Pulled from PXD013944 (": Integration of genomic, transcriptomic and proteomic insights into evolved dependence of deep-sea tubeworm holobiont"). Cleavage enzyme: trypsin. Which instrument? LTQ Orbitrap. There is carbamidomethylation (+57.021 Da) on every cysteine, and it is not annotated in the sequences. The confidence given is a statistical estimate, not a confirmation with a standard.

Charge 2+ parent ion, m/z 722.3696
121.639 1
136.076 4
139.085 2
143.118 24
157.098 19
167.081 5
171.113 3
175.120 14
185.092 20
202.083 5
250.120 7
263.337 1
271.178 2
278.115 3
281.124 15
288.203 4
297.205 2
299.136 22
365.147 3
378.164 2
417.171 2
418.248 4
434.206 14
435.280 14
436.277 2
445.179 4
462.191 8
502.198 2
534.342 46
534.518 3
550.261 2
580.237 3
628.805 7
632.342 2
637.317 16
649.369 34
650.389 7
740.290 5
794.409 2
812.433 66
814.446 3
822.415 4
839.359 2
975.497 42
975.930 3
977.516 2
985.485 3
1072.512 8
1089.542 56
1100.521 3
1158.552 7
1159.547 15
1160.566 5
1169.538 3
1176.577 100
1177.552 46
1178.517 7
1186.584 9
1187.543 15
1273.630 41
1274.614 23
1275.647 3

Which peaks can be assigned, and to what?
136.076 imm(Y)
143.118 a(2)
157.098 internal PS-CO
167.081 internal PS-H2O
171.113 b(2)
175.120 y(1)
185.092 internal PS
202.083 internal SN
250.120 internal NY-CO
271.178 y(2)-NH3
278.115 internal NY
281.124 internal PSN-H2O
288.203 y(2)
299.136 internal PSN
365.147 internal SNY
378.164 internal YDV
418.248 y(3)-NH3
534.342 y(4)
628.805 y(10)-NH3++
632.342 y(5)-NH3
637.317 y(10)++
649.369 y(5)
740.290 internal PSNYYD
812.433 y(6)
975.497 y(7)
1072.512 y(8)-NH3
1089.542 y(8)
1158.552 y(9)-H2O
1159.547 y(9)-NH3
1176.577 y(9)
1273.630 y(10)

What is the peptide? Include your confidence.
GIPSNYYDVFIR 0.99

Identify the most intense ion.
For m/z 1176.577, the assignment is y(9): the last 9 residues (SNYYDVFIR), charge 1+.

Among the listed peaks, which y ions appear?
y1, y2, y4, y5, y6, y7, y8, y9 and y10.

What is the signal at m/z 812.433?
The peak at m/z 812.433 is assigned to y(6), which represents the last 6 residues (YDVFIR), charge 1+.

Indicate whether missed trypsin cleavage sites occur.
Zero.